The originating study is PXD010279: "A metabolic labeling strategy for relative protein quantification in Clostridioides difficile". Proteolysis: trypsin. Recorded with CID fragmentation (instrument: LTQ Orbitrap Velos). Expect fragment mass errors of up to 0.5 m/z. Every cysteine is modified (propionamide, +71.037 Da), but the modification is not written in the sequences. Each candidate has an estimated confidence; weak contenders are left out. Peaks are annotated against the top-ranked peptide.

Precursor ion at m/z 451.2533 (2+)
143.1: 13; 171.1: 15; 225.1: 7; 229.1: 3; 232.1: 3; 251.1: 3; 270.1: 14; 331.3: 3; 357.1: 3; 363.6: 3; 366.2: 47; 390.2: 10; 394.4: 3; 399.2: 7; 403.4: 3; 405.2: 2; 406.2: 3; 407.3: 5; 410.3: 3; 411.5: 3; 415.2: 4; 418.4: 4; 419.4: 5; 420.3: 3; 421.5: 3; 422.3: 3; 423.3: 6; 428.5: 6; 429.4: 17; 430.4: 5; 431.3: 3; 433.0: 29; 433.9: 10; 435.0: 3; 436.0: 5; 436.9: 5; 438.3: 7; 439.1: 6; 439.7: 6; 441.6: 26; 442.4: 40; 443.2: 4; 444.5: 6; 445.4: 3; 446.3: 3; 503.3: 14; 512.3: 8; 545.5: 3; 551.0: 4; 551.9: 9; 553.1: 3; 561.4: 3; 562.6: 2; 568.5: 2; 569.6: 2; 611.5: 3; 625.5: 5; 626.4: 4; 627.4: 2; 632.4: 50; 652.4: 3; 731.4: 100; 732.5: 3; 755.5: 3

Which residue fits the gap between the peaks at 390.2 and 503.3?
Gap of 113.1 observed, consistent with residue mass 113.1 for leucine or isoleucine (L/I).

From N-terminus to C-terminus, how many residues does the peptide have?
The peptide is 8 residues long.

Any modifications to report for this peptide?
No.

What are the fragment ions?
y3 +NEK 390.2, y4 +L 503.3, y5 +E 632.4, y6 +V 731.4, y6^2 366.2, b2 +GI 171.1, b3 +V 270.1, b4 +E 399.2, b5 +L 512.3, b6 +N 626.4, b7 +E 755.5, a2 143.1, precursor-H2O^2 442.4, y6 M+1 732.5

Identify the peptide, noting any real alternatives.
GIVELNEK
Match confidence: near certain, 99%

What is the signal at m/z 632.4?
What appears at m/z 632.4 is y5, namely the last 5 residues (ELNEK), charge 1+.

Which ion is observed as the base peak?
The ion at m/z 731.4 is y6, corresponding to the last 6 residues (VELNEK), charge 1+.

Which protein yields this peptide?
D-alanine--D-alanyl carrier protein ligase (dltA, Q183T6), residues 445 to 452.